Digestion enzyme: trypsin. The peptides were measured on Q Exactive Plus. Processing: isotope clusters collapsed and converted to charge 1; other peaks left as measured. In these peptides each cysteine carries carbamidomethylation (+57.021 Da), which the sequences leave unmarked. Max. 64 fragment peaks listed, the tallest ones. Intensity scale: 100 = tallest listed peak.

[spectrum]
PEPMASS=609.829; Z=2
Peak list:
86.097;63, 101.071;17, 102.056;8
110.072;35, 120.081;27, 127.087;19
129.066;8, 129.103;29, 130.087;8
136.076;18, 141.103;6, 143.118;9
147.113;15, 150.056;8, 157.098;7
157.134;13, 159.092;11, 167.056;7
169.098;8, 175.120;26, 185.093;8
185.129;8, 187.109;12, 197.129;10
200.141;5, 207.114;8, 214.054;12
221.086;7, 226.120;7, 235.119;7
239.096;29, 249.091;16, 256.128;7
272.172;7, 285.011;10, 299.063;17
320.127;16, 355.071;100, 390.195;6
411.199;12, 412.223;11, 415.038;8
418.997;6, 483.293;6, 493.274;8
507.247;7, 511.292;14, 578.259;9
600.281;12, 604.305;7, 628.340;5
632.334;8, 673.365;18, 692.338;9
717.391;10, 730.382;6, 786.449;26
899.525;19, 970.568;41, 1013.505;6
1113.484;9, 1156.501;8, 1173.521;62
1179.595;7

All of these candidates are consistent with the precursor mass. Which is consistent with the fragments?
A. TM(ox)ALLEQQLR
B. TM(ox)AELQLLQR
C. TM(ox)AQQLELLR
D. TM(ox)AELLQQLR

A. b and y ions with a match: 7 for A, 5 for B, 5 for C and 5 for D.

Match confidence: very high, 99%
Fragment ions: 86.097 -> imm. L/I; 101.071 -> imm. Q; 102.056 -> imm. E; 175.120 -> y1; 185.093 -> b2-64; 249.091 -> b2; 256.128 -> b3-64; 320.127 -> b3; 673.365 -> y5; 786.449 -> y6; 899.525 -> y7; 970.568 -> y8